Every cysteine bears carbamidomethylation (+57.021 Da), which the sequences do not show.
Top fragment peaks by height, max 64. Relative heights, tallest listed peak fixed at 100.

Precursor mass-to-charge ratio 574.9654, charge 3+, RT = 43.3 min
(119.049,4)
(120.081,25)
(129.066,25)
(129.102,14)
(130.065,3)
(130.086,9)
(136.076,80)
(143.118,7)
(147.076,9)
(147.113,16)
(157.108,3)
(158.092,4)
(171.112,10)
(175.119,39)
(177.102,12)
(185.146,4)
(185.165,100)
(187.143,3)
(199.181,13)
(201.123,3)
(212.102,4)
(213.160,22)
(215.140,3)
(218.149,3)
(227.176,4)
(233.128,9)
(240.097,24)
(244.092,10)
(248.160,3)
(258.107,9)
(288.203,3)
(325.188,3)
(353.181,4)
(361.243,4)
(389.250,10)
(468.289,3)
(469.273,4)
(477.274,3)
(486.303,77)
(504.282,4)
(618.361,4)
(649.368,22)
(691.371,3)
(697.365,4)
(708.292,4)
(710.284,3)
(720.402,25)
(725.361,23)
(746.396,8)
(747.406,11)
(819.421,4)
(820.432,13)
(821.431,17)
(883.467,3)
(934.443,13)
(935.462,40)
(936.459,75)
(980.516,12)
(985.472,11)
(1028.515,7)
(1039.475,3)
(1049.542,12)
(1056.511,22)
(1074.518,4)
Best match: EQLSREPYAYPTLR
Probability: 0.99
Modified residues: none
Molecular formula: C77H119N21O24
Calculated monoisotopic mass: 1721.8737 Da
Precursor error: +0.4 ppm
Share of listed intensity explained: 43%
Bond coverage: 9 of 13
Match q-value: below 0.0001
Precursor neutral mass: 1721.874 Da
Order not fixed by the main ion series: E1-Q2, L3-E6
Annotation:
| m/z | ion |
|---|---|
| 136.076 | Imm-Y |
| 157.108 | y1-H2O |
| 158.092 | y1-NH3 |
| 175.119 | y1 |
| 187.143 | internal-TL-CO |
| 201.123 | internal-LS |
| 215.140 | internal-TL |
| 240.097 | b2-H2O |
| 258.107 | b2 |
| 288.203 | y2 |
| 325.188 | y5++ |
| 353.181 | b3-H2O |
| 389.250 | y3 |
| 468.289 | y4-H2O |
| 469.273 | y4-NH3 |
| 486.303 | y4 |
| 649.368 | y5 |
| 720.402 | y6 |
| 725.361 | b6-H2O |
| 883.467 | y7 |
| 980.516 | y8 |
| 985.472 | b8-H2O |
| 1056.511 | b9-H2O |
| 1074.518 | b9 |

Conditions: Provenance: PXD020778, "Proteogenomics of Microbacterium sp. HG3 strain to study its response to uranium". Taxonomy: Microbacterium sp. Cleaved with trypsin. MS/MS acquired on Q Exactive HF.